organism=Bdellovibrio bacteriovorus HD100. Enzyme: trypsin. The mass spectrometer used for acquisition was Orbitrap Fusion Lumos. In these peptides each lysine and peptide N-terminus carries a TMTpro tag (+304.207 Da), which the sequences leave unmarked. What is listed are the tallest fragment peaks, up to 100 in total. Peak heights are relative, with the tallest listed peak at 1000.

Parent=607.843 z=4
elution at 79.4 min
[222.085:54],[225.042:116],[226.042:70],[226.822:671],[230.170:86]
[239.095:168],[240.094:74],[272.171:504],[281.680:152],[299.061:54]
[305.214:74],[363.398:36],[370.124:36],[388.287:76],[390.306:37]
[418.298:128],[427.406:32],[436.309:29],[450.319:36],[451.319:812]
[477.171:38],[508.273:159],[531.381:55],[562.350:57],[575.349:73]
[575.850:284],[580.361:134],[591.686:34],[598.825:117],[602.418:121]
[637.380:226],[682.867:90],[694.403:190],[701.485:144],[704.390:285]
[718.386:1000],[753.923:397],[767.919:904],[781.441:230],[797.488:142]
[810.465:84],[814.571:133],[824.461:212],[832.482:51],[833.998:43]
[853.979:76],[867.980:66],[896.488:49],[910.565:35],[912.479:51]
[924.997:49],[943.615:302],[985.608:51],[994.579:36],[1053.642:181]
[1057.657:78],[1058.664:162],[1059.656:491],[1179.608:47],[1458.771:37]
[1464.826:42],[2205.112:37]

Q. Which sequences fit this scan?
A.
1) MESFLQRPAAVLSGGEK	firm

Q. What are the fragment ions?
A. 451.32 y1, 580.36 y2, 637.38 y3, 694.40 y4, 781.44 y5, 912.48 b5, 598.83 b7++, 682.87 b9++, 718.39 b10++, 767.92 b11++, 824.46 b12++, 867.98 b13++, 896.49 b14++, 925.00 b15++, 562.35 y2-H2O, 281.68 y2-H2O++, 1179.61 b7-NH3, 305.21 cleaved tag
Further peaks fit a co-eluting peptide: IIAVLEPR/2 at m/z 607.89, with 272.17 y2, 531.38 b2, 602.42 b3, 701.49 b4, 797.49 y7, 814.57 b5, 943.62 b6